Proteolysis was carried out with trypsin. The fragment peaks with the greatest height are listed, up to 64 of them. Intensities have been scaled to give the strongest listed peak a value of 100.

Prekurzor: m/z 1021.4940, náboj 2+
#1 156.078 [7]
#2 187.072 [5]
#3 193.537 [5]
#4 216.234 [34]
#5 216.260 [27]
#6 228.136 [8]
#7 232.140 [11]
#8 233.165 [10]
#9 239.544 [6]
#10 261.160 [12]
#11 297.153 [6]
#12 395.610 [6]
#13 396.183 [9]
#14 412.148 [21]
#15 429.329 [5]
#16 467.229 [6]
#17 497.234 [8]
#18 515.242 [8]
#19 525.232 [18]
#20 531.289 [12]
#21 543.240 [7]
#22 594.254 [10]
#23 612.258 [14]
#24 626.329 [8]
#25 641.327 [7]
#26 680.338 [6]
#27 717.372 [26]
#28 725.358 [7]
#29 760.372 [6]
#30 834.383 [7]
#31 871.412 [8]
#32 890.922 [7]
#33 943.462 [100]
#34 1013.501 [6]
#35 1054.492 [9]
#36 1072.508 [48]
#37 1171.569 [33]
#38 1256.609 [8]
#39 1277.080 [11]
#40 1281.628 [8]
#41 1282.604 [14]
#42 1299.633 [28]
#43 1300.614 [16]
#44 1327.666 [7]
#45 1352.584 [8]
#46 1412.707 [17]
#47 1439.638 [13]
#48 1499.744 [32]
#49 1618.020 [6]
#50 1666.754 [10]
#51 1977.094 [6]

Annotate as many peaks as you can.
mz,ion
943.46,y7
1072.51,y8
1171.57,y9
1499.74,y12
1299.63,y10
717.37,y5
412.15,b5-H2O
525.23,b6-H2O
1412.71,y11
612.26,b7-H2O
1282.60,y10-NH3
531.29,y4
1054.49,y8-H2O
515.24,a6
871.41,b9
1281.63,y10-H2O
543.24,b6
187.07,b2

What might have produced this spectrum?
EGEGGLSLQVEPEWRNEL
Match probability: 99%

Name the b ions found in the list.
b2, b6 and b9.